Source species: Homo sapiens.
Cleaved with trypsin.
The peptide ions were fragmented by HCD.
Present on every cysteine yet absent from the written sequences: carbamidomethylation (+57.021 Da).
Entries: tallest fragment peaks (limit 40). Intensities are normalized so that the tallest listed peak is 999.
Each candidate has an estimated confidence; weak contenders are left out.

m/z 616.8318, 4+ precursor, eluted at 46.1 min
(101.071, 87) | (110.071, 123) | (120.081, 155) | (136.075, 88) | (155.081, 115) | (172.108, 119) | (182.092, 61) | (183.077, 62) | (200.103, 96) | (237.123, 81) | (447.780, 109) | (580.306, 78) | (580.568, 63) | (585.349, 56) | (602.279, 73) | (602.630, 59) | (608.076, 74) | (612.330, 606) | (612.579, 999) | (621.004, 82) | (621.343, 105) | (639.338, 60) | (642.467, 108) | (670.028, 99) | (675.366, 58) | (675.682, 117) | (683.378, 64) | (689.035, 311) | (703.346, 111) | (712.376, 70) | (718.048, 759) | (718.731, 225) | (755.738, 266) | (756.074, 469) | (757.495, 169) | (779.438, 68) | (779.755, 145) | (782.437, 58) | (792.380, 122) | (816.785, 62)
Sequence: QALSGFGYRLSDQFHDILIRK (90%)
PTMs: none; Chemical formula: C112H174N32O31; Calculated mass: 2463.3023 Da; Intensity explained: 76%; Cleavages seen: 9 of 20; Organism: Homo sapiens; Neutral mass: 2463.298 Da
Assignments:
| m/z | ion |
|---|---|
| 101.071 | a(1) |
| 110.071 | immonium H |
| 120.081 | immonium F |
| 136.075 | immonium Y |
| 172.108 | a(2) |
| 182.092 | b(2)-H2O |
| 183.077 | b(2)-NH3 |
| 200.103 | b(2) |
| 447.780 | y(7)²⁺ |
| 585.349 | y(9)²⁺ |
| 612.330 | precursor-H2O⁴⁺ |
| 612.579 | precursor-NH3⁴⁺ |
| 621.004 | y(15)³⁺ |
| 621.343 | y(15)³⁺ iso1 |
| 642.467 | y(5) |
| 670.028 | y(16)³⁺ |
| 689.035 | y(17)³⁺ |
| 703.346 | b(13)-H2O²⁺ |
| 718.048 | y(18)³⁺ |
| 755.738 | y(19)³⁺ |
| 756.074 | y(19)³⁺ iso1 |
| 757.495 | y(6) |